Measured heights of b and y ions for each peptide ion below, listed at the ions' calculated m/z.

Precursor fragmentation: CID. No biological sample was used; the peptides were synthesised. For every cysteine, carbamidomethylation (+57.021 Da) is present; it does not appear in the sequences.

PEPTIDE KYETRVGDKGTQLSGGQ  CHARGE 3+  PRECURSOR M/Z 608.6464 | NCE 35
{204.098, 2} (y2)
{211.108, 1} (b3^2)
{261.119, 2} (y3)
{292.166, 1} (b2)
{339.682, 1} (b5^2)
{348.151, 5} (y4)
{389.216, 1} (b6^2)
{417.727, 1} (b7^2)
{421.208, 1} (b3)
{461.235, 2} (y5)
{475.241, 6} (b8^2)
{495.746, 1} (y10^2)
{522.256, 1} (b4)
{539.288, 2} (b9^2)
{567.799, 1} (b10^2)
{589.294, 3} (y6)
{618.323, 1} (b11^2)
{651.842, 1} (y13^2)
{678.357, 1} (b5)
{682.352, 6} (b12^2)
{690.342, 1} (y7)
{702.365, 11} (y14^2)
{738.894, 22} (b13^2)
{747.363, 2} (y8)
{766.887, 24} (y15^2)
{777.425, 1} (b6)
{782.410, 18} (b14^2)
{810.921, 14} (b15^2)
{834.447, 1} (b7)
{839.431, 60} (b16^2)
{848.418, 100} (y16^2)
{875.458, 4} (y9)
{949.474, 4} (b8)
{990.485, 1} (y10)
{1047.506, 1} (y11)
{1077.569, 1} (b9)
{1134.590, 1} (b10)
{1146.575, 1} (y12)
{1235.638, 1} (b11)
{1302.676, 1} (y13)
{1363.696, 1} (b12)
{1403.724, 1} (y14)
{1532.766, 1} (y15)

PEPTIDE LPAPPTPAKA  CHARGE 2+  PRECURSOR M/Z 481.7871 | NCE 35
{211.144, 26} (b2)
{218.150, 6} (y2)
{244.147, 1} (y5^2)
{282.181, 32} (b3)
{289.187, 1} (y3)
{292.674, 1} (y6^2)
{341.200, 29} (y7^2)
{376.719, 15} (y8^2)
{379.234, 7} (b4)
{386.240, 11} (y4)
{425.245, 100} (y9^2)
{437.263, 19} (b9^2)
{476.287, 1} (b5)
{487.287, 1} (y5)
{577.334, 10} (b6)
{584.340, 25} (y6)
{674.387, 1} (b7)
{681.393, 86} (y7)
{745.424, 33} (b8)
{752.430, 43} (y8)
{849.483, 5} (y9)
{873.519, 2} (b9)

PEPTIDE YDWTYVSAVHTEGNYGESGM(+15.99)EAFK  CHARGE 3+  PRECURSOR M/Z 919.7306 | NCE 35
{279.098, 2} (b2)
{294.181, 2} (y2)
{365.218, 2} (y3)
{393.179, 1} (y7^2)
{465.177, 5} (b3)
{486.211, 1} (y9^2)
{494.261, 2} (y4)
{566.225, 8} (b4)
{567.742, 4} (y10^2)
{611.780, 1} (b10^2)
{624.764, 6} (y11^2)
{641.296, 1} (y5)
{653.274, 4} (y12^2)
{662.304, 1} (b11^2)
{698.318, 10} (y6)
{717.796, 3} (y13^2)
{726.825, 2} (b12^2)
{729.288, 13} (b5)
{755.336, 4} (b13^2)
{768.320, 11} (y14^2)
{785.350, 23} (y7)
{812.357, 10} (b14^2)
{828.356, 26} (b6)
{836.849, 33} (y15^2)
{886.383, 24} (y16^2)
{893.889, 28} (b15^2)
{965.418, 80} (y18^2)
{971.414, 36} (y9)
{986.921, 7} (b17^2)
{1014.952, 100} (y19^2)
{1030.437, 8} (b18^2)
{1085.494, 6} (b9)
{1096.484, 70} (y20^2)
{1132.465, 2} (b20^2)
{1134.477, 14} (y10)
{1147.008, 54} (y21^2)
{1196.987, 3} (b21^2)
{1222.553, 7} (b10)
{1232.505, 7} (b22^2)
{1240.047, 37} (y22^2)
{1248.520, 5} (y11)
{1297.561, 6} (y23^2)
{1305.542, 12} (y12)
{1306.040, 12} (b23^2)
{1323.600, 1} (b11)
{1434.584, 1} (y13)
{1452.643, 3} (b12)
{1509.664, 1} (b13)
{1535.632, 4} (y14)
{1623.707, 3} (b14)
{1672.691, 1} (y15)
{1786.771, 1} (b15)
{1843.792, 1} (b16)
{1929.828, 1} (y18)
{1972.835, 1} (b17)

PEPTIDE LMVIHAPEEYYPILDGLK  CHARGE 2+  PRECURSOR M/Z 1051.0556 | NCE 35
{317.218, 2} (y3)
{344.200, 2} (b3)
{432.245, 1} (y4)
{457.284, 1} (b4)
{541.300, 1} (y9^2)
{545.329, 3} (y5)
{592.294, 1} (b10^2)
{594.343, 11} (b5)
{658.413, 1} (y6)
{665.380, 38} (b6)
{670.343, 1} (y11^2)
{718.869, 1} (y12^2)
{722.352, 1} (b12^2)
{754.388, 2} (y13^2)
{755.466, 13} (y7)
{762.433, 1} (b7)
{778.895, 1} (b13^2)
{822.917, 23} (y14^2)
{835.437, 1} (b14^2)
{879.459, 8} (y15^2)
{891.476, 2} (b8)
{918.529, 6} (y8)
{921.461, 1} (b16^2)
{928.993, 6} (y16^2)
{978.003, 1} (b17^2)
{994.514, 1} (y17^2)
{1020.518, 5} (b9)
{1081.593, 5} (y9)
{1183.582, 4} (b10)
{1210.635, 4} (y10)
{1339.678, 2} (y11)
{1346.645, 11} (b11)
{1436.731, 100} (y12)
{1443.698, 1} (b12)
{1507.768, 33} (y13)
{1556.782, 3} (b13)
{1644.827, 10} (y14)
{1669.866, 3} (b14)
{1757.911, 1} (y15)
{1784.893, 7} (b15)
{1841.914, 1} (b16)
{1856.979, 1} (y16)
{1954.998, 1} (b17)

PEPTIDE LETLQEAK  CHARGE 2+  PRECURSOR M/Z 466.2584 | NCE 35
{147.113, 1} (y1)
{218.150, 2} (y2)
{243.134, 24} (b2)
{344.182, 3} (b3)
{345.195, 1} (y6^2)
{347.193, 2} (y3)
{409.716, 1} (y7^2)
{457.266, 100} (b4)
{475.251, 4} (y4)
{585.324, 1} (b5)
{588.335, 5} (y5)
{689.383, 62} (y6)
{714.367, 2} (b6)
{785.404, 2} (b7)
{818.425, 3} (y7)

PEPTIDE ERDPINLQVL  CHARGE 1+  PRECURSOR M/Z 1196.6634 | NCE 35
{359.229, 1} (y3)
{401.178, 26} (b3)
{472.313, 1} (y4)
{498.231, 1} (b4)
{586.356, 1} (y5)
{611.315, 3} (b5)
{699.440, 1} (y6)
{725.358, 9} (b6)
{796.493, 11} (y7)
{838.442, 7} (b7)
{911.520, 2} (y8)
{966.500, 16} (b8)
{1065.569, 42} (b9)
{1067.621, 100} (y9)

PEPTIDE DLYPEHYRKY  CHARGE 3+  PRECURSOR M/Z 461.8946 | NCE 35
{182.081, 4} (y1)
{229.118, 7} (b2)
{310.176, 1} (y2)
{315.174, 1} (y4^2)
{378.172, 1} (b6^2)
{383.703, 1} (y5^2)
{392.182, 3} (b3)
{448.225, 1} (y6^2)
{466.277, 1} (y3)
{496.751, 34} (y7^2)
{578.283, 100} (y8^2)
{601.801, 1} (b9^2)
{618.277, 1} (b5)
{629.341, 1} (y4)
{634.825, 1} (y9^2)
{755.336, 1} (b6)
{766.399, 1} (y5)
{895.442, 1} (y6)
{918.399, 1} (b7)

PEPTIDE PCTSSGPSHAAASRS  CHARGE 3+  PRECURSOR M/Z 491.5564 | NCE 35
{246.132, 1} (y5^2)
{258.091, 15} (b2)
{262.151, 1} (y2)
{281.651, 1} (y6^2)
{349.183, 3} (y3)
{350.180, 7} (y7^2)
{359.138, 4} (b3)
{393.696, 12} (y8^2)
{420.220, 9} (y4)
{442.223, 16} (y9^2)
{446.170, 3} (b4)
{456.187, 38} (b9^2)
{470.733, 11} (y10^2)
{491.257, 1} (y5)
{491.706, 1} (b10^2)
{514.249, 12} (y11^2)
{527.225, 4} (b11^2)
{533.202, 1} (b5)
{557.765, 22} (y12^2)
{562.294, 30} (y6)
{590.224, 4} (b6)
{606.259, 1} (b13^2)
{608.289, 100} (y13^2)
{684.310, 1} (b14^2)
{687.277, 1} (b7)
{688.305, 36} (y14^2)
{699.353, 3} (y7)
{774.309, 3} (b8)
{786.385, 1} (y8)
{883.438, 1} (y9)
{911.368, 1} (b9)
{940.460, 1} (y10)
{1027.492, 1} (y11)
{1053.442, 1} (b11)
{1114.524, 1} (y12)

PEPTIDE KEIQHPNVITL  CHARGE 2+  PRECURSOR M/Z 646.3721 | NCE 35
{233.150, 10} (y2)
{258.145, 1} (b2)
{346.234, 3} (y3)
{367.203, 1} (b6^2)
{371.229, 2} (b3)
{397.232, 1} (y7^2)
{424.225, 9} (b7^2)
{445.302, 1} (y4)
{461.261, 1} (y8^2)
{473.759, 32} (b8^2)
{499.287, 3} (b4)
{530.301, 100} (b9^2)
{580.825, 70} (b10^2)
{582.325, 2} (y10^2)
{636.346, 32} (b5)
{656.398, 12} (y6)
{733.399, 2} (b6)
{793.457, 7} (y7)
{847.442, 2} (b7)
{921.515, 2} (y8)
{946.510, 14} (b8)
{1034.599, 3} (y9)
{1059.595, 22} (b9)
{1160.642, 1} (b10)
{1163.642, 4} (y10)

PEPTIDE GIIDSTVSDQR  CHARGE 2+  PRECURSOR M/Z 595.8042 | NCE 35
{171.113, 2} (b2)
{175.119, 2} (y1)
{284.197, 11} (b3)
{303.178, 26} (y2)
{353.180, 1} (y6^2)
{396.696, 1} (y7^2)
{399.224, 15} (b4)
{418.204, 27} (y3)
{454.209, 1} (y8^2)
{486.256, 13} (b5)
{505.237, 100} (y4)
{510.751, 67} (y9^2)
{567.293, 1} (y10^2)
{587.304, 30} (b6)
{604.305, 38} (y5)
{686.372, 35} (b7)
{705.353, 25} (y6)
{773.404, 14} (b8)
{792.385, 31} (y7)
{888.431, 11} (b9)
{907.412, 53} (y8)
{1016.490, 5} (b10)
{1020.496, 15} (y9)